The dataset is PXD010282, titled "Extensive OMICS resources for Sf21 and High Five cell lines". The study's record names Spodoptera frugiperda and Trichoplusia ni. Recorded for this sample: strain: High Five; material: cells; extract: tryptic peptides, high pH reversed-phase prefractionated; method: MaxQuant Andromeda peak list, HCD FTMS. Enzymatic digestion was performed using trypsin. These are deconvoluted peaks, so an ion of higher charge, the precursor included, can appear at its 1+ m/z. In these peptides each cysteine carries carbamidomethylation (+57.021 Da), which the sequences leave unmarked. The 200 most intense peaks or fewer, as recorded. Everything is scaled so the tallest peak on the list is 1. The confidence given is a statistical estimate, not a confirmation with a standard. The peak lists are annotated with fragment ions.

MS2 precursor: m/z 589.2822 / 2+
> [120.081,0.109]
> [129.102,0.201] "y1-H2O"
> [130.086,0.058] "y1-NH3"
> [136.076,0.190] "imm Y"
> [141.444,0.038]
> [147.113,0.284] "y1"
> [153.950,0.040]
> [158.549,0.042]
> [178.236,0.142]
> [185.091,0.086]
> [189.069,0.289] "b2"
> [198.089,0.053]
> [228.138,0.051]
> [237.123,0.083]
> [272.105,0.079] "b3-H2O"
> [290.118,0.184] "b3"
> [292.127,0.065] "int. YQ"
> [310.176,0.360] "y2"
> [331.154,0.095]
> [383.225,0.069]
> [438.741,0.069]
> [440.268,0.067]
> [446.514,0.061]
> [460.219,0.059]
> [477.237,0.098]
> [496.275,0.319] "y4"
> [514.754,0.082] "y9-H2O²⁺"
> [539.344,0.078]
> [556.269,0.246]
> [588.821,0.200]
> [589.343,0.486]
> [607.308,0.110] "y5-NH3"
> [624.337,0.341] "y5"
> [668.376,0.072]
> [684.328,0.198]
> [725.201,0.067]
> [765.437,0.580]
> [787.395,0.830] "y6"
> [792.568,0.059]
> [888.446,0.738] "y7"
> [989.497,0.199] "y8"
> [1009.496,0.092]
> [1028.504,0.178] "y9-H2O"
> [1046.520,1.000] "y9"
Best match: MGTTYQSVYK
Match confidence: 0.99
Modified residues: none; Formula: C52H80N12O17S; Monoisotopic mass: 1176.5485 Da; Precursor mass error: +1.1 ppm; Explained intensity: 63%; Bond coverage: 8 of 9; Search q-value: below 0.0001; Stretches of unproven order: S7-V8